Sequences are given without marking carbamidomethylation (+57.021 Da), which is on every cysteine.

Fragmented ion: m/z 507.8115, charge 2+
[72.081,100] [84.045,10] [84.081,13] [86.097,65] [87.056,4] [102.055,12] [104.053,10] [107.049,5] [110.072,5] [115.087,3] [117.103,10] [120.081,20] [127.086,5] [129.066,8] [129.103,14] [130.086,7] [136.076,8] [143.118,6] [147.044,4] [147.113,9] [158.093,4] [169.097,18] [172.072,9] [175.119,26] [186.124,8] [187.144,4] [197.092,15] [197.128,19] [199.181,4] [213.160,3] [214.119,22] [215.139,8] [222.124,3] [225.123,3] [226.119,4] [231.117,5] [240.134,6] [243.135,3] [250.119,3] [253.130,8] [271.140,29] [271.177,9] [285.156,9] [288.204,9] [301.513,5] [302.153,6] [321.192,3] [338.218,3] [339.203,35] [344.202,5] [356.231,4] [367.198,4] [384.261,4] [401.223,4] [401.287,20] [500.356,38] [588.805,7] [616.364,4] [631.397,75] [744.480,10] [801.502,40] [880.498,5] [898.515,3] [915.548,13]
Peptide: VNGLMVILR
Confidence in the match: 0.99
Molecular formula: C45H83N13O11S; Calculated monoisotopic mass: 1013.6056 Da; Error: +2.8 ppm; Intensity explained: 67%; Cleavages seen: 8 of 8; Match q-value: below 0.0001; From protein: Adenylosuccinate lyase (purB, A0ABY6I271); Neutral mass: 1013.608 Da; Stretches of unproven order: none
Marked peaks:
72.081	imm. V
86.097	imm. L/I
87.056	imm. N
104.053	imm. M
158.093	y1-NH3
172.072	int NG
175.119	y1
186.124	a2
197.092	b2-NH3
213.160	int VI
214.119	b2
231.117	int MV
253.130	b3-H2O
271.140	b3
271.177	y2-NH3
285.156	int NGL
288.204	y2
302.153	int GLM
344.202	int LMV
367.198	b4-NH3
384.261	y3-NH3
401.223	int GLMV
401.287	y3
500.356	y4
631.397	y5
744.480	y6
801.502	y7
898.515	y8-NH3
915.548	y8

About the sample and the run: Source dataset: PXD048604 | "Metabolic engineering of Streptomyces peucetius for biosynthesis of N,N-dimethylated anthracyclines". The sample material stems from Streptomyces peucetius subsp. caesius. The protease used was trypsin. Run on Q Exactive HF, fragmented with HCD.